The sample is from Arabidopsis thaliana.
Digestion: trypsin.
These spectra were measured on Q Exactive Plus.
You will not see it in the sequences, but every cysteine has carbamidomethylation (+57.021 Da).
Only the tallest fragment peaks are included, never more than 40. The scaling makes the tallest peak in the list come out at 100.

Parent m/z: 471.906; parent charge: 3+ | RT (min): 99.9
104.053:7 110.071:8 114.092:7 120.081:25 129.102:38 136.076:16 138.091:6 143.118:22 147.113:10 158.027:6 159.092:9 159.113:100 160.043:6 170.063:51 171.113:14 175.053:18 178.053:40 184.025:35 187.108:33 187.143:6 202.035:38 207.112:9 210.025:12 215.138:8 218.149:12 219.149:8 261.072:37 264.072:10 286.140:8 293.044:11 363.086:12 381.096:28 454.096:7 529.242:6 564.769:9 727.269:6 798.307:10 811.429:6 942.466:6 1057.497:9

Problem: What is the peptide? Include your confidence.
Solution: SVVADMDEHVLKA
Estimated probability: 99%
Close rivals: none

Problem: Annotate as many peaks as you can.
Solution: 218.149 -> y2, 811.429 -> y7, 942.466 -> y8, 1057.497 -> y9, 564.769 -> y10²⁺, 187.108 -> b2, 159.113 -> a2, 286.140 -> int VAD, 104.053 -> Imm-M, 110.071 -> Imm-H

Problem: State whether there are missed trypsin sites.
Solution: Missed after K12; count 1.

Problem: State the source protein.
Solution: MLP-like protein 329 (MLP329, Q9ZVF2), residues 139 to 151.

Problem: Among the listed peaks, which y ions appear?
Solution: y2, y7, y8, y9 and y10.

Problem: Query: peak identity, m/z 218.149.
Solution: The peak at m/z 218.149 belongs to y2, i.e. the last 2 residues (KA), charge 1+.